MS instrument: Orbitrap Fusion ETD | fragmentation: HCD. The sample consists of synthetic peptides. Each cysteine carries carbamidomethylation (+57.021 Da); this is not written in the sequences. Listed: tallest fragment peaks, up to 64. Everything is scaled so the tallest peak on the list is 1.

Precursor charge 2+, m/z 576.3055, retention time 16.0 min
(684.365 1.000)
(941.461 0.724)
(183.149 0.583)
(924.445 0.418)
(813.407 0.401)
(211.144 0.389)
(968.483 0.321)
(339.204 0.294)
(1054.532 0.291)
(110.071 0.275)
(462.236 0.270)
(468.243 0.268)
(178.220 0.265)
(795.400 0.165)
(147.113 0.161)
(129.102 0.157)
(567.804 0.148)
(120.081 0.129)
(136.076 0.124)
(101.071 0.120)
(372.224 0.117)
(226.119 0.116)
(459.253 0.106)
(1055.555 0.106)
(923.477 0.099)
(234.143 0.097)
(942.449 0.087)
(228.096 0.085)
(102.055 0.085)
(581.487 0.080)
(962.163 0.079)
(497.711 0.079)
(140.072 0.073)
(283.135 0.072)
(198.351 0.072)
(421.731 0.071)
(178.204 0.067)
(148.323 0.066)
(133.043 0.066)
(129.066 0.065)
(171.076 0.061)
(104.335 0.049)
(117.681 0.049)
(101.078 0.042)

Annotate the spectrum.
101.071: Q immonium; 102.055: E immonium; 129.102: y1-H2O+; 147.113: y1+; 183.149: a2+; 211.144: b2+; 226.119: int PQ; 339.204: b3+; 372.224: y3+; 459.253: y4+; 462.236: y8-H2O++; 468.243: b4+; 684.365: y6+; 795.400: y7-H2O+; 813.407: y7+; 924.445: y8-NH3+; 941.461: y8+; 942.449: y8+ iso1

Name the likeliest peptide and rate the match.
PLQEPQSPQK
Probability correct: 0.99
Other candidates: none close